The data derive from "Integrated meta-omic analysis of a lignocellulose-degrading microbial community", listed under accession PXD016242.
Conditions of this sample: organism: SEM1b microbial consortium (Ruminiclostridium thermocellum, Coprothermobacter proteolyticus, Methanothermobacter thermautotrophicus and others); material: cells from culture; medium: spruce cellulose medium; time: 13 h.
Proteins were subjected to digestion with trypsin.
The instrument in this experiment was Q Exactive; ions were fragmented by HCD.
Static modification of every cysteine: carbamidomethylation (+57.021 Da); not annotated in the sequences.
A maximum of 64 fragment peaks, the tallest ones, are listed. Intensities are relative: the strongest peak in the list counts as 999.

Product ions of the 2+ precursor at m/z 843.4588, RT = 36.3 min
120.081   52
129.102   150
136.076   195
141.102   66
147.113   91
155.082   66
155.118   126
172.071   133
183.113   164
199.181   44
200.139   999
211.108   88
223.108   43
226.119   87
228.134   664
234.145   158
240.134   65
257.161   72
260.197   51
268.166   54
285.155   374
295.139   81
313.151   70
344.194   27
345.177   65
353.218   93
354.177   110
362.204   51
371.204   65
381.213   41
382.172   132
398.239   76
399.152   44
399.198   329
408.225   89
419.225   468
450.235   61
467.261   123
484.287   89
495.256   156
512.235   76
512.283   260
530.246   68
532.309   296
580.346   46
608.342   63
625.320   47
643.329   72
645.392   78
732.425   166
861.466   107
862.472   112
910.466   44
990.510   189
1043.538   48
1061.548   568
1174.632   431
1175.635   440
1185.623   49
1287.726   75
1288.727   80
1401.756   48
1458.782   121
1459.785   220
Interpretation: NIGNIIAEESIIGQSK
Probability correct: 99%
Formula: C72H124N20O26
Explained intensity: 76%
Source protein: UPF0229 protein Cthe_1204 (Cthe_1204, A3DEQ7)
Stretches of unproven order: N1-I2
Peak annotations: {"129.10": "y1-H2O", "147.11": "y1", "172.07": "internal-GN", "200.14": "a2", "211.11": "b2-NH3", "228.13": "b2", "234.15": "y2", "257.16": "a3", "285.16": "b3", "344.19": "y3-H2O", "345.18": "y3-NH3", "362.20": "y3", "371.20": "a4", "382.17": "b4-NH3", "398.24": "internal-IGNI", "399.20": "b4", "419.23": "y4", "484.29": "a5", "495.26": "b5-NH3", "512.28": "b5", "532.31": "y5", "608.34": "b6-NH3", "645.39": "y6", "732.43": "y7", "861.47": "y8", "862.47": "y8 iso1", "990.51": "y9", "1043.54": "y10-H2O", "1061.55": "y10", "1174.63": "y11", "1175.64": "y11 iso1", "1287.73": "y12", "1288.73": "y12 iso1", "1401.76": "y13", "1458.78": "y14"}